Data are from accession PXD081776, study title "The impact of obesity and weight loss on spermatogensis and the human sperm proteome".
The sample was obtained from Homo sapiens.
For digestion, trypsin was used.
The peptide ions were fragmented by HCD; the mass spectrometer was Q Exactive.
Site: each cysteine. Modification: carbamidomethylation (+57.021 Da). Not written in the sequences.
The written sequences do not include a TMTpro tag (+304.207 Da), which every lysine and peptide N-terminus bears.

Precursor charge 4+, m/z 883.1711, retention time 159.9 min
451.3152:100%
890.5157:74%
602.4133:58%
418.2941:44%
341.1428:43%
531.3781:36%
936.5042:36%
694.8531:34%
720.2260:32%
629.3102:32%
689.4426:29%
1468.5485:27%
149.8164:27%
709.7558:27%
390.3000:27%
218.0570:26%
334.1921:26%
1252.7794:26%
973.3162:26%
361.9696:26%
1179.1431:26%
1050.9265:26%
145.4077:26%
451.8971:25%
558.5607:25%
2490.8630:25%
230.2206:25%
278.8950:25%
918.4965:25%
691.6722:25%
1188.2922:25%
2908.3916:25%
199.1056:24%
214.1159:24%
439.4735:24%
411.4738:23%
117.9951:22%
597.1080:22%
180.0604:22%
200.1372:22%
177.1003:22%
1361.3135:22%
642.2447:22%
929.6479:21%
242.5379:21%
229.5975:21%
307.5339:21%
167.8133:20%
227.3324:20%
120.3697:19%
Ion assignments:
451.3152	y1
890.5157	y5
602.4133	b3
418.2941	b1
341.1428	internal-PDQ
531.3781	b2
936.5042	b6
689.4426	b4
390.3000	a1
918.4965	b6-18
Leading candidate: ILASSCCSS[Phospho]NILGSVNVCGFEPDQVK
Reliability: 0.35
Other contenders: ILASSCCS[Phospho]SNILGSVNVCGFEPDQVK (prob. 0.30); ILASSCCSSNILGS[Phospho]VNVCGFEPDQVK (prob. 0.15); ILASS[Phospho]CCSSNILGSVNVCGFEPDQVK (prob. 0.05)
Protein: Outer dense fiber protein 1 (ODF1, Q14990); Organism: Homo sapiens